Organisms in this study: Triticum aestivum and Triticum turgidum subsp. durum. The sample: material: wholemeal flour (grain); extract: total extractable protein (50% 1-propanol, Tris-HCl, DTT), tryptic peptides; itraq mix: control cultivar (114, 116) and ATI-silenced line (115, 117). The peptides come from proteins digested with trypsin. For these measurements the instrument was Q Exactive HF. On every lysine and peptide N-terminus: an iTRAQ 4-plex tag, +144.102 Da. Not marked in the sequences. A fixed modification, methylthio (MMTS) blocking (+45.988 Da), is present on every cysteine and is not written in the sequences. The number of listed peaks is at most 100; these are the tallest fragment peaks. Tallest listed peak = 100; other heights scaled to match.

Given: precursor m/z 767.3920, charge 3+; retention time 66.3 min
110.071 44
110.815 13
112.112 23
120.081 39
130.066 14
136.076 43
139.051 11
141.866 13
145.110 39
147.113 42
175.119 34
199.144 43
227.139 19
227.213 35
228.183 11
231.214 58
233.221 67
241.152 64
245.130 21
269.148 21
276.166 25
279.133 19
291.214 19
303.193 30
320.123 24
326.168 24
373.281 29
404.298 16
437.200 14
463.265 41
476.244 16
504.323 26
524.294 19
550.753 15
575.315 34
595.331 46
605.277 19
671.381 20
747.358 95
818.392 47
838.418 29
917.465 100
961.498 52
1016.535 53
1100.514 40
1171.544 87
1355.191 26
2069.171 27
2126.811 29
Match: AGPPGAGEGFDALVVAGDVAETR (prob. 99%)
Theoretical neutral mass: 2299.1566 Da
Cleavages seen: 13 of 22
Observed mass: 2299.154 Da
Order not fixed by the main ion series: A1-G5, G7-G9, F10-D11, G17-D18, A20-E21
Interpreted peaks: imm F 120.08, intact tag 145.11, y1 175.12, y2 276.17, internal-GFD 320.12, y4 476.24, b5 524.29, y5 575.32, b6 595.33, y7 747.36, y8 818.39, b9 838.42, y9 917.47, y10 1016.54, b11 1100.51, b12 1171.54